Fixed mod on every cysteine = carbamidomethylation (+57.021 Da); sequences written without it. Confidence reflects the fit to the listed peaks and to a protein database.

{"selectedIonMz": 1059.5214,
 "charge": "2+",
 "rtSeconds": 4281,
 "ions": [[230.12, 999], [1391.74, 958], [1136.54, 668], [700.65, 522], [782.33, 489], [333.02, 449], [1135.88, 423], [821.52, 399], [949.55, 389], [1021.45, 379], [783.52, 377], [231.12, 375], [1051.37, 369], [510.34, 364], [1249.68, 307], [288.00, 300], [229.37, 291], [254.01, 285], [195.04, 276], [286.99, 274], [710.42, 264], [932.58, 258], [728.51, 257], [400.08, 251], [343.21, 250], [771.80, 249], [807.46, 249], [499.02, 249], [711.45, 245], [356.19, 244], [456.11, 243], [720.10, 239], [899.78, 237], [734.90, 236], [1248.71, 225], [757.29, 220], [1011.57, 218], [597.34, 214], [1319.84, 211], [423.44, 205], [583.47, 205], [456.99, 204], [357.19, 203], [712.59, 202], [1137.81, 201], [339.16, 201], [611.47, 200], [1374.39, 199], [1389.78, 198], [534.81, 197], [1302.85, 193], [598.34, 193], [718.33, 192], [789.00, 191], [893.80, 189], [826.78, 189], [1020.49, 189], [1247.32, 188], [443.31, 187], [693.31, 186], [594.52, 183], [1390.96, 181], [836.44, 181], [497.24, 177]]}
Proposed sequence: not identified

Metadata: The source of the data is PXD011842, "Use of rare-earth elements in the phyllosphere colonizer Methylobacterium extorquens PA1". The sample material stems from Methylorubrum extorquens PA1. Recorded for this sample: strain: PA1; material: bacterial cells. Proteins were subjected to digestion with trypsin. The measurements used Orbitrap Fusion as the mass spectrometer and HCD for fragmentation. Fragment tolerance: 0.5 m/z.